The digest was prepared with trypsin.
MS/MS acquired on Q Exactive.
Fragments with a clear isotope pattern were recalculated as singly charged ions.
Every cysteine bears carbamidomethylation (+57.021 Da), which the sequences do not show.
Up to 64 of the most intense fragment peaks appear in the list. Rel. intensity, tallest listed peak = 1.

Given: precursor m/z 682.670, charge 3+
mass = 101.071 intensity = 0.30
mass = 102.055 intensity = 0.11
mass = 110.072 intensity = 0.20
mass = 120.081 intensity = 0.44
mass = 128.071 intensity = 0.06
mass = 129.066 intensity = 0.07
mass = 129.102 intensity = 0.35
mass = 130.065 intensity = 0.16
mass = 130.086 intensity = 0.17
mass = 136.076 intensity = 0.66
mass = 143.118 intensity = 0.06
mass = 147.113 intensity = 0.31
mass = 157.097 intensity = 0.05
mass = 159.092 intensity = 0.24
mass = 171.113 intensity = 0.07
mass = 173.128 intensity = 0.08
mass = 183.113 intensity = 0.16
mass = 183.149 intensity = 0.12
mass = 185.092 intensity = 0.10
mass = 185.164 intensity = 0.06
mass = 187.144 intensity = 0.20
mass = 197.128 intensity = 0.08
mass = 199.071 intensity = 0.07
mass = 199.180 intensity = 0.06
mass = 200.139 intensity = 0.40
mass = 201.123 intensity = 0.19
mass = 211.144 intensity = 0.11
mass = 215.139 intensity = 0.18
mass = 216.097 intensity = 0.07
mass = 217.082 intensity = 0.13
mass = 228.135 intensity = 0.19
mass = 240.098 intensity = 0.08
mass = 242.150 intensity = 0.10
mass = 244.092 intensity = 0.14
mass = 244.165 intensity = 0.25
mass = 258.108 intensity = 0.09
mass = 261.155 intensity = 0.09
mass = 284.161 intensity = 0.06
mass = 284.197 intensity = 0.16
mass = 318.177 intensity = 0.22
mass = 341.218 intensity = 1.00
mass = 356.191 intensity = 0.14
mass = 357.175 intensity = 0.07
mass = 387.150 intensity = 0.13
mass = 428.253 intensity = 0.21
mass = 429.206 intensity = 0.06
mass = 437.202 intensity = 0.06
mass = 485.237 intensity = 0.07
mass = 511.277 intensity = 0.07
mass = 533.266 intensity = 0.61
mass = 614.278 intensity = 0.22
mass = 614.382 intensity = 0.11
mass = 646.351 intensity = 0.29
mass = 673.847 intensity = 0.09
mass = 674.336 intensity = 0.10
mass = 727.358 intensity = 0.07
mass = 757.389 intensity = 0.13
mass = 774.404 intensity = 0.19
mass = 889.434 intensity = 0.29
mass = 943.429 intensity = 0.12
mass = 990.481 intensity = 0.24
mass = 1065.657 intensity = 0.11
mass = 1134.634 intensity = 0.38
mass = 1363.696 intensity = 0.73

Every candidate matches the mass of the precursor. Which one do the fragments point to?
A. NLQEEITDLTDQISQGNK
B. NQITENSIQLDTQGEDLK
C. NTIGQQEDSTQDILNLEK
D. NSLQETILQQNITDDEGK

A, NLQEEITDLTDQISQGNK. Matched b and y ions by option: 14 for A, 3 for B, 2 for C and 1 for D.

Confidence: very high, 99%
Peak annotations: imm. Q (101.071), imm. E (102.055), y_1-H2O (129.102), y_1-NH3 (130.086), y_1 (147.113), a_2 (200.139), b_2 (228.135), y_2 (261.155), y_3 (318.177), b_3 (356.191), int DQI (357.175), int QEE (387.150), y_4-NH3 (429.206), b_4 (485.237), y_5 (533.266), b_5 (614.278), y_6 (646.351), b_6 (727.358), y_7-NH3 (757.389), y_7 (774.404), y_8 (889.434), b_8 (943.429), y_9 (990.481)